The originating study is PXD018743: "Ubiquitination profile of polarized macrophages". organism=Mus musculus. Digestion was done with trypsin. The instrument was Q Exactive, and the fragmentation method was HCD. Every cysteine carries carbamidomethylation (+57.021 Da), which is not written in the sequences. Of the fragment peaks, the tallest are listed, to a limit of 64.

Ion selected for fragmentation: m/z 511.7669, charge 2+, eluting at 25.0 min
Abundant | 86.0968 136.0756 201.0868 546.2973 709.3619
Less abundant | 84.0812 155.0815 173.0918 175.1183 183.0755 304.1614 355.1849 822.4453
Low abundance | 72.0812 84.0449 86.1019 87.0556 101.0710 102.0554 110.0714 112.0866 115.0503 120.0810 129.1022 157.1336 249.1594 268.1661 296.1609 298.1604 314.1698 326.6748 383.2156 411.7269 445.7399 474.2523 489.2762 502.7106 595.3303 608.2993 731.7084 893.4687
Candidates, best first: {"EAIYK(+114.04)ER": "99%"}
Precursor mass error: -0.0 ppm
Matched intensity: 78%
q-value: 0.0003
Species: Mus musculus
Observed mass: 1021.519 Da
Fragment assignments:
| m/z | ion |
|---|---|
| 175.1183 | y1 |
| 304.1614 | y2 |
| 546.2973 | y3 |
| 709.3619 | y4 |
| 355.1849 | y4++ |
| 822.4453 | y5 |
| 411.7269 | y5++ |
| 201.0868 | b2 |
| 314.1698 | b3 |
| 183.0755 | b2-H2O |
| 296.1609 | b3-H2O |
| 102.0554 | a1 |
| 173.0918 | a2 |
| 84.0449 | immonium E-H2O |
| 86.0968 | immonium L/I |
| 112.0866 | immonium R-NH3 |
| 136.0756 | immonium Y |